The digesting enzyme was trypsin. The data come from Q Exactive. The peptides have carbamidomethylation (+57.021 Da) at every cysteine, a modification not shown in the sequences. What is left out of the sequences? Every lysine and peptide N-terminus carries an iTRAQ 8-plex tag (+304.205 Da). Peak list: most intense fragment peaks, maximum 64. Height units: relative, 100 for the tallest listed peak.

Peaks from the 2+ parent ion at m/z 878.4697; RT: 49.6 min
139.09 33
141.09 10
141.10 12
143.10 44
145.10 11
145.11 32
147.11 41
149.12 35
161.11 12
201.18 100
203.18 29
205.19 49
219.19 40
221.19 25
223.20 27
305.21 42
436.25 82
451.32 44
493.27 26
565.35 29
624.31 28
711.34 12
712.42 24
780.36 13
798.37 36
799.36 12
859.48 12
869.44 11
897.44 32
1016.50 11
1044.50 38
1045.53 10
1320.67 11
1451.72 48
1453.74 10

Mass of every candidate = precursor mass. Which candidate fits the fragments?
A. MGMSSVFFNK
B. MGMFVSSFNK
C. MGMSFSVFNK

Select A (MGMSSVFFNK). b and y ion matches: 12 for A, 8 for B and 9 for C.

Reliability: 0.99
Peak assignments: 451.32 -> y_1, 565.35 -> y_2, 712.42 -> y_3, 859.48 -> y_4, 1320.67 -> y_9, 436.25 -> b_1, 493.27 -> b_2, 624.31 -> b_3, 711.34 -> b_4, 798.37 -> b_5, 897.44 -> b_6, 1044.50 -> b_7, 780.36 -> b_5-H2O, 869.44 -> a_6, 305.21 -> cleaved tag